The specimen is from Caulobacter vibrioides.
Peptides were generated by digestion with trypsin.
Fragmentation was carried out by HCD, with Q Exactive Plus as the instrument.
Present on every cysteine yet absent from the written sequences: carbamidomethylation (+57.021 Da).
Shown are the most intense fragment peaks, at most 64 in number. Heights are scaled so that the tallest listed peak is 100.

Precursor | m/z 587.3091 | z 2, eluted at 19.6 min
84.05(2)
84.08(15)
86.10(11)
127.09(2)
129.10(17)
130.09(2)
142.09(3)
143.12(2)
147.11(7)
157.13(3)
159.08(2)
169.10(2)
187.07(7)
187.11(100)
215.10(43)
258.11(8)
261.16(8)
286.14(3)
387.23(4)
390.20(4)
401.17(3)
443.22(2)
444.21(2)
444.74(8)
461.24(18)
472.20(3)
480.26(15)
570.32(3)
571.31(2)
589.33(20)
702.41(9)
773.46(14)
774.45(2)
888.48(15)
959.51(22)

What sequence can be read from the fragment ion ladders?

A neutral mass of 1172.604 Da follows from the precursor at m/z 587.3091 with charge 2+.

y ions: C-terminus first, starting mass water plus a proton (19.018):
y1 147.11: +128.09 = K
y? 261.16: +114.05 = a mass that would fit N, or G + G
y? 390.20: +129.04 = E
y? 461.24: +71.04 = A
y? 589.33: +128.09 = K
y? 702.41: +113.08 = L/I
y? 773.46: +71.05 = A
y? 888.48: +115.02 = D
y? 959.51: +71.03 = A
From the end of the y ladder to the whole peptide (MH+): 214.10 = possibly D + V

For the b series, read from the N-terminus and start from a proton (1.007):
b2 215.10: +214.09 = possibly D + V
b3 286.14: +71.04 = A
b4 401.17: +115.03 = D
b5 472.20: +71.03 = A

Partial sequence: (214.09 Da)ADALKAE(114.05 Da)K. Each L may be isoleucine.

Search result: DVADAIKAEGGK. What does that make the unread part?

214.09: DV, 214.095 by calculation
114.05: GG, 114.043 by calculation
Peptide mass: 1172.604 Da (calculated).

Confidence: 99%
Assignments: y1 at 147.11, y3 at 261.16, y4 at 390.20, y5 at 461.24, y6 at 589.33, y7 at 702.41, y8 at 773.46, y8^2 at 387.23, y9 at 888.48, y9^2 at 444.74, y10 at 959.51, y10^2 at 480.26, b2 at 215.10, b3 at 286.14, b4 at 401.17, b5 at 472.20, y1-18 at 129.10, y1-17 at 130.09, y5-18 at 443.22, y5-17 at 444.21, y6-18 at 571.31, a2 at 187.11, internal AD-28 at 159.08, internal AD at 187.07, internal ADA at 258.11, Imm-E-18 at 84.05, Imm-K-17 at 84.08, Imm-L/I at 86.10